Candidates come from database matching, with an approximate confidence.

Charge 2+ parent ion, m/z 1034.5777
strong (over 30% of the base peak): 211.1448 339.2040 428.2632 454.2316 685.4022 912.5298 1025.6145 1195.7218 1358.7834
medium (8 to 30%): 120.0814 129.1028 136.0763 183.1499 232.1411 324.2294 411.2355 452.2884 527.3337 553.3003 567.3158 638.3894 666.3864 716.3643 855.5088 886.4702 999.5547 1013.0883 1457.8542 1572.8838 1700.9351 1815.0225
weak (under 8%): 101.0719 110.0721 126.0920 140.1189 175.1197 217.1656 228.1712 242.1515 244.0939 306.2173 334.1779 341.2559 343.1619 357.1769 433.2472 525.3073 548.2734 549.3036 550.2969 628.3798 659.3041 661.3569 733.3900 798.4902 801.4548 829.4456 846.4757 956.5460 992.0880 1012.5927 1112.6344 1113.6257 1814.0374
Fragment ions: 912.5298 (y10), 428.2632 (y4), 1025.6145 (y11), 454.2316 (internal PLQD), 211.1448 (b2), 685.4022 (y7), 339.2040 (internal PLQ), 183.1499 (a2), 553.3003 (internal PLQDV), 567.3158 (b5), 855.5088 (y9), 666.3864 (b6), 638.3894 (a6), 452.2884 (b4), 136.0763 (immonium Y), 232.1411 (y2), 527.3337 (y5), 716.3643 (internal PLQDVY), 324.2294 (b3), 411.2355 (y4-NH3), 175.1197 (y1), 101.0719 (immonium Q), 798.4902 (y8), 343.1619 (internal QDV), 548.2734 (internal YK(mal)IG), 829.4456 (b7), 628.3798 (y6), 357.1769 (internal LQD), 244.0939 (internal QD), 306.2173 (b3-H2O), 801.4548 (a7), 549.3036 (b5-H2O), 242.1515 (internal LQ)
Potential peptides:
1. LPLQDVYK(mal)IGGIGTVPVGR, confident
Chemical formula: C94H154N24O28
Calculated monoisotopic mass: 2067.1364 Da
Share of listed intensity explained: 69%
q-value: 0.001
Measured neutral mass: 2067.141 Da

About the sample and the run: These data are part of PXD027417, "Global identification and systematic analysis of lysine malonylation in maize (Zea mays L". Taxon: Zea mays. Recorded for this sample: strain: Qingnong-11; material: young leaves; time: four-leaf stage; setting: greenhouse, 25 °C; extract: anti-malonyllysine antibody enrichment of tryptic peptides. The digestion used trypsin. Acquisition details: instrument Q Exactive Plus, fragmentation HCD.